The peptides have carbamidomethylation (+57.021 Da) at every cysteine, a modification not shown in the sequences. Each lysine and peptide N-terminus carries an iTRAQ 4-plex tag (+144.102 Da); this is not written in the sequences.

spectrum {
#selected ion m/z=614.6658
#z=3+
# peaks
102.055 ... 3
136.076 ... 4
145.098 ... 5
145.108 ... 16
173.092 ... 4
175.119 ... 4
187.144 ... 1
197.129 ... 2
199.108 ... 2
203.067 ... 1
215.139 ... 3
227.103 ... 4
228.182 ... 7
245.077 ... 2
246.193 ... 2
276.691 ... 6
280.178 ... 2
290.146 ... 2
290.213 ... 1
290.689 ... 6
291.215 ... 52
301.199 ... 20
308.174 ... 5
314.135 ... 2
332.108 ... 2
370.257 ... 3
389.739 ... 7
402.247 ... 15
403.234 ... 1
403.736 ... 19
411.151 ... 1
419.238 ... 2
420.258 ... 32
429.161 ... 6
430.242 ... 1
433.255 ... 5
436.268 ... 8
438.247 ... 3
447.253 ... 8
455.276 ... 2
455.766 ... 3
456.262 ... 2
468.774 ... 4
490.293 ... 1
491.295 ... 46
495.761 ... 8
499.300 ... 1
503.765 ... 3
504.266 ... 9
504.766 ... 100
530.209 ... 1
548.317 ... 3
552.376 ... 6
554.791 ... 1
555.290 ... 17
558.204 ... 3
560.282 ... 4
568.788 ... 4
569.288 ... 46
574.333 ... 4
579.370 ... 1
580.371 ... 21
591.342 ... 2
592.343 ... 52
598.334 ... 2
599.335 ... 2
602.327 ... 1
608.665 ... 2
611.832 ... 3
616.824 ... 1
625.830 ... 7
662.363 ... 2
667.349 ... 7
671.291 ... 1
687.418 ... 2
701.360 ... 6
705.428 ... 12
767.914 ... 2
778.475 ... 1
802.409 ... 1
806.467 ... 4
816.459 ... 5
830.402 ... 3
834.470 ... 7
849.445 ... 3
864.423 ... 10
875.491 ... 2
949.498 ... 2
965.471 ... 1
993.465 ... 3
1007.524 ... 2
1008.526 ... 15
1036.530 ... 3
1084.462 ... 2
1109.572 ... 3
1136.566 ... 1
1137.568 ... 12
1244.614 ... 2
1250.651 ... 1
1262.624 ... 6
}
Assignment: YKPESDELTAEK
Confidence: almost certain
Mods: only the fixed ones
Formula: C73[13C]9H132N17[15N]3O27
Calculated monoisotopic mass: 1840.9784 Da
Precursor error: -1.5 ppm
Bonds covered: 10 of 11
Source protein: Protein disulfide-isomerase (P4hb, P09103)
Observed mass: 1840.976 Da
Fragment assignments:
102.055 → immonium E
136.076 → immonium Y
145.098 → internal TA-CO
145.108 → tag ion
173.092 → internal TA
187.144 → internal LT-CO
197.129 → internal LT-H2O
199.108 → internal PE-CO
203.067 → internal SD
215.139 → internal LT
227.103 → internal PE
245.077 → internal DE
280.178 → a(1)
290.689 → b(2) 2+
291.215 → y(1)
308.174 → b(1)
314.135 → internal PES
332.108 → internal ESD
370.257 → internal KP
402.247 → y(2)-H2O
403.234 → y(2)-NH3
403.736 → b(4) 2+
420.258 → y(2)
429.161 → internal PESD
438.247 → b(5)-H2O 2+
447.253 → b(5) 2+
491.295 → y(3)
495.761 → b(6)-H2O 2+
499.300 → internal KPE
504.766 → b(6) 2+
552.376 → a(2)
558.204 → internal PESDE
560.282 → b(7)-H2O 2+
569.288 → b(7) 2+
574.333 → y(4)-H2O
580.371 → b(2)
592.343 → y(4)
608.665 → parent-H2O 3+
616.824 → b(8)-H2O 2+
625.830 → b(8) 2+
667.349 → b(9)-H2O 2+
671.291 → internal PESDEL
687.418 → y(5)-H2O
705.428 → y(5)
767.914 → y(11) 2+
778.475 → a(4)
806.467 → b(4)
816.459 → y(6)-H2O
834.470 → y(6)
875.491 → b(5)-H2O
949.498 → y(7)
1008.526 → b(6)
1036.530 → y(8)
1109.572 → a(7)
1137.568 → b(7)
1244.614 → y(10)-H2O
1250.651 → b(8)
1262.624 → y(10)

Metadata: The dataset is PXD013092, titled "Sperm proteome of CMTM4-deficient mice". Derived from Mus musculus. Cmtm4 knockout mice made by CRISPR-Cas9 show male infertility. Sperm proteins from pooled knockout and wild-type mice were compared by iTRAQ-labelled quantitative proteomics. Conditions of this sample: material: sperm; itraq mix: Cmtm4 knockout and wild type. Enzymatic digestion was performed using trypsin. What were the spectra measured on? Q Exactive.